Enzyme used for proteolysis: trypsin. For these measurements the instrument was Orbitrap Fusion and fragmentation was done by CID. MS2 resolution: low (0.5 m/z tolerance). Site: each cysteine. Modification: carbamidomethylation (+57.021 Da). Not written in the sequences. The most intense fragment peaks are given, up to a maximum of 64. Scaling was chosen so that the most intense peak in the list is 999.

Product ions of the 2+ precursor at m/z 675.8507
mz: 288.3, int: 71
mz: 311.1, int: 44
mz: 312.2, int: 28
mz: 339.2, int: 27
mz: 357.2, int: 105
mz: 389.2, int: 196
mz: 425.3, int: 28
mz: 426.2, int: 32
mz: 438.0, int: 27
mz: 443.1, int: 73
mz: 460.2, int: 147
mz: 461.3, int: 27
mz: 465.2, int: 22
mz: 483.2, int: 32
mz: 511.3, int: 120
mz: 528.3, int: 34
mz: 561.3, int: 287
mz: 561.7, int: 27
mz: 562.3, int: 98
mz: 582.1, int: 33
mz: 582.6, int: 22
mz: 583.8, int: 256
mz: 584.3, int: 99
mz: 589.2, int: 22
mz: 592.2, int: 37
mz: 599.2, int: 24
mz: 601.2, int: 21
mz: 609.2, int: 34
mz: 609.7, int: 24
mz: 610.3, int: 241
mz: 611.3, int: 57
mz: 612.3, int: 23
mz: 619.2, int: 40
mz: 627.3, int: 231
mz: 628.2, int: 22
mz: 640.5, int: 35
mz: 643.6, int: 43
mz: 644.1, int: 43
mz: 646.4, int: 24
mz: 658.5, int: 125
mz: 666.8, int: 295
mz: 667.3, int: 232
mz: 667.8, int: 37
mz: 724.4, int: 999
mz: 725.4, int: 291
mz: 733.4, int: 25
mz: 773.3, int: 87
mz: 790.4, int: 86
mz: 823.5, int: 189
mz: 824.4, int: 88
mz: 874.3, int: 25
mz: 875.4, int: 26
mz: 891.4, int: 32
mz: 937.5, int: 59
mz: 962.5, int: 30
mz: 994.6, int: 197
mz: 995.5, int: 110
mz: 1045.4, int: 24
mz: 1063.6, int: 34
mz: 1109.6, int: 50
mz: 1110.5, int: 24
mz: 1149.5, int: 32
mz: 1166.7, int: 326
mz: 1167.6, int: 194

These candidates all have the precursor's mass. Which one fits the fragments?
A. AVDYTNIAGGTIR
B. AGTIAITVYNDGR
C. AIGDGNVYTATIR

AIGDGNVYTATIR, option C. Matched b and y fragment ions: 5 for A, 7 for B and 19 for C.

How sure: near certain
Explained peaks: 288.3 [y2], 339.2 [b4-H2O], 357.2 [b4], 389.2 [y3], 460.2 [y4], 461.3 [y4+i], 511.3 [b6-NH3], 528.3 [b6], 561.3 [y5], 583.8 [y11^2], 609.2 [b7-H2O], 610.3 [b7-NH3], 611.3 [b7-NH3+i], 627.3 [b7], 628.2 [b7+i], 640.5 [y12^2], 666.8 [prec-H2O^2], 724.4 [y6], 725.4 [y6+i], 773.3 [b8-NH3], 790.4 [b8], 823.5 [y7], 824.4 [y7+i], 874.3 [b9-NH3], 891.4 [b9], 937.5 [y8], 962.5 [b10], 994.6 [y9], 995.5 [y9+i], 1063.6 [b11], 1109.6 [y10], 1110.5 [y10+i], 1149.5 [y11-NH3], 1166.7 [y11], 1167.6 [y11+i]